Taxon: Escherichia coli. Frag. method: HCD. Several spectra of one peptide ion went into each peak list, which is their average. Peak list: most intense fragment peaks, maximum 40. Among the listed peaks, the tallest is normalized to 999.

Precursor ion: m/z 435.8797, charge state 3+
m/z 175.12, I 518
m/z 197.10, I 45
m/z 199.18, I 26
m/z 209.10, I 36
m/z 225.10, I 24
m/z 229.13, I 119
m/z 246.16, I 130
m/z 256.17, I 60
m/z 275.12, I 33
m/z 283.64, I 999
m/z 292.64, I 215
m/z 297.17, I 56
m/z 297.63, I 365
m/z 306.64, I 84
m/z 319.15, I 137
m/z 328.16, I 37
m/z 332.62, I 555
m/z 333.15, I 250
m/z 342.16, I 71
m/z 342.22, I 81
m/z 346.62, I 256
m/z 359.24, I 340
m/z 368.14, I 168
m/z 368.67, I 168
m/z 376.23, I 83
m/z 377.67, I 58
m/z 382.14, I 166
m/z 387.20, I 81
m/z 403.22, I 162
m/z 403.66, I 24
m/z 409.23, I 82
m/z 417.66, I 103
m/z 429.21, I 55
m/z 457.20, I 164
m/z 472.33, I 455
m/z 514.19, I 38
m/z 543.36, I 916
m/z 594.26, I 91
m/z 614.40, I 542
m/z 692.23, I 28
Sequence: GRT[Phospho]C[Carbamidomethyl]HAAIIAR - 0.99
Backbone bonds with an ion: 7 of 10
Protein: Phosphoenolpyruvate synthase (ppsA, P23538)
Protein's organism: Escherichia coli
Interpreted peaks: y1 at 175.12 | y2 at 246.16 | y3 at 359.24 | y4 at 472.33 | y5 at 543.36 | y6 at 614.40 | y7++ at 376.23 | b5 at 692.23 | b5++ at 346.62 | b6++ at 382.14 | b7++ at 417.66 | y2-NH3 at 229.13 | y3-NH3 at 342.22 | b2-NH3 at 197.10 | b3-H3PO4 at 297.17 | b4-H3PO4 at 457.20 | b5-H3PO4 at 594.26 | b5-H3PO4++ at 297.63 | b6-H3PO4++ at 333.15 | b7-H3PO4++ at 368.67 | precursor-H3PO4+++ at 403.22 | int. HA at 209.10 | int. AAI at 256.17